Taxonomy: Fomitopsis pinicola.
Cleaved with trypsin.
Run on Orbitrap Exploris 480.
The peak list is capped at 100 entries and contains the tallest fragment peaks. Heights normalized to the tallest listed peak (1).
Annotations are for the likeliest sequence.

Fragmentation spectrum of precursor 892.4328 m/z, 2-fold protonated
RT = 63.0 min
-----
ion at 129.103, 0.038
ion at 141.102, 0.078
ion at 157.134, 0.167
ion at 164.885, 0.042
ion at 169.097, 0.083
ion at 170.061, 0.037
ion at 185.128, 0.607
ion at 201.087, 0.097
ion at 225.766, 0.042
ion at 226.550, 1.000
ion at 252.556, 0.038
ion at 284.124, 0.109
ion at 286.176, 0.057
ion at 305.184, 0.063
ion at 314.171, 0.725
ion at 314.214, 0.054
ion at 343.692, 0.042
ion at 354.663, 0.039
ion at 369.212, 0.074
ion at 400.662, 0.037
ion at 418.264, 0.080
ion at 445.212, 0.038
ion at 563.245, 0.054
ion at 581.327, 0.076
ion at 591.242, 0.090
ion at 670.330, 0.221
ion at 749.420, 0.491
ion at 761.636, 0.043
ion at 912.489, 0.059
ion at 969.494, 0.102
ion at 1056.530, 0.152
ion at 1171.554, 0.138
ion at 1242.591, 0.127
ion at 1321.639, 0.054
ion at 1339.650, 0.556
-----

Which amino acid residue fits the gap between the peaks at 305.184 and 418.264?
Spacing 113.080 -> leucine or isoleucine (L/I), residue mass 113.084.

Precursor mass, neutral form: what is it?
M = (m/z − 1.00728) × 2 = 1782.851 Da.

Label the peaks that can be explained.
305.184 y3 +GTK | 418.264 y4 +L | 581.327 y5 +Y | 749.420 y7 +PA | 912.489 y8 +Y | 969.494 y9 +G | 1056.530 y10 +S | 1171.554 y11 +D | 1242.591 y12 +A | 1339.650 y13 +P | 670.330 y13^2 | 185.128 b2 +LA | 314.171 b3 +E | 445.212 b4 +M | 129.103 y1-H2O | 1321.639 y13-H2O | 157.134 a2 | 286.176 a3 | 141.102 internal PA-CO | 169.097 internal PA | 201.087 internal AE | 284.124 internal PAD | 591.242 internal PADSGY

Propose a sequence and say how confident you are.
LAEMPADSGYPAYLGTK, 0.99